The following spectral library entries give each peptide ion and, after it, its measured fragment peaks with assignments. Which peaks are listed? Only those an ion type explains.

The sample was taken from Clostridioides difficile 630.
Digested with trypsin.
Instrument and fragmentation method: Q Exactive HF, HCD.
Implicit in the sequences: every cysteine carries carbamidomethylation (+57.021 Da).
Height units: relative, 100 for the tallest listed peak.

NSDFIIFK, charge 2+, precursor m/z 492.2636
120.081 / 100 (immonium F)
129.103 / 41 (y1-H2O)
130.087 / 27 (y1-NH3)
147.113 / 51 (y1)
174.088 / 38 (a2)
185.056 / 16 (b2-NH3)
199.181 / 5 (int II-CO)
202.083 / 25 (b2)
227.176 / 9 (int II)
233.166 / 25 (int FI-CO)
235.107 / 10 (int DF-CO)
261.162 / 23 (int FI)
263.103 / 17 (int DF)
276.170 / 15 (y2-H2O)
294.181 / 94 (y2)
300.083 / 4 (b3-NH3)
317.110 / 6 (b3)
332.125 / 4 (int SDF-H2O)
350.134 / 15 (int SDF)
374.245 / 11 (int FII)
376.186 / 30 (int DFI)
407.266 / 67 (y3)
447.149 / 5 (b4-NH3)
463.219 / 16 (int SDFI)
489.272 / 5 (int DFII)
520.351 / 32 (y4)
667.418 / 42 (y5)
782.445 / 24 (y6)
869.471 / 17 (y7)
Reliability: 99%

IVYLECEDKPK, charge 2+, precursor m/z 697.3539
129.103 / 50 (y1-H2O)
136.076 / 77 (immonium Y)
147.113 / 10 (y1)
185.165 / 100 (a2)
213.161 / 72 (b2)
226.155 / 12 (y2-H2O)
244.166 / 27 (y2)
372.259 / 23 (y3)
376.223 / 26 (b3)
591.277 / 12 (y9++)
616.331 / 9 (y5)
776.357 / 42 (y6)
887.390 / 10 (y7-H2O)
905.407 / 61 (y7)
1018.492 / 43 (y8)
1181.556 / 81 (y9)
Reliability: 99%

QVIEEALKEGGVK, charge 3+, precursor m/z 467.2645
102.056 / 12 (immonium E)
129.103 / 100 (y1-H2O)
130.087 / 56 (y1-NH3)
147.113 / 63 (y1)
200.139 / 30 (a2)
210.124 / 24 (b2-H2O)
215.139 / 38 (int IE-CO)
243.134 / 32 (int IE)
259.093 / 13 (int EE)
312.122 / 10 (int EEA-H2O)
330.131 / 12 (int EEA)
360.225 / 28 (y4)
365.727 / 11 (y7++)
401.248 / 22 (y8++)
452.252 / 16 (b4-H2O)
456.762 / 27 (y9-H2O++)
461.261 / 54 (p-H2O+++)
471.257 / 33 (y5-H2O)
489.267 / 43 (y5)
521.283 / 53 (y10-H2O++)
530.289 / 57 (y10++)
581.295 / 34 (b5-H2O)
586.829 / 51 (y11++)
617.363 / 61 (y6)
652.330 / 43 (b6-H2O)
730.446 / 33 (y7)
765.413 / 19 (b7-H2O)
801.484 / 32 (y8)
930.525 / 38 (y9)
1059.565 / 18 (y10)
Reliability: 99%

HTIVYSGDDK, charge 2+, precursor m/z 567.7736
110.072 / 100 (immonium H)
129.102 / 31 (y1-H2O)
130.087 / 13 (y1-NH3)
136.076 / 15 (immonium Y)
147.113 / 22 (y1)
211.119 / 8 (a2)
215.139 / 6 (int TI)
239.113 / 36 (b2)
262.140 / 42 (y2)
314.208 / 3 (int TIV)
352.200 / 9 (b3)
375.117 / 6 (int SGDD)
423.151 / 4 (int YSGD)
433.260 / 6 (b4-H2O)
434.191 / 9 (y4)
451.268 / 7 (b4)
521.221 / 21 (y5)
558.772 / 24 (p-H2O++)
684.285 / 23 (y6)
783.352 / 20 (y7)
855.398 / 10 (b8-H2O)
873.409 / 3 (b8)
896.436 / 19 (y8)
997.481 / 18 (y9)
Reliability: 99%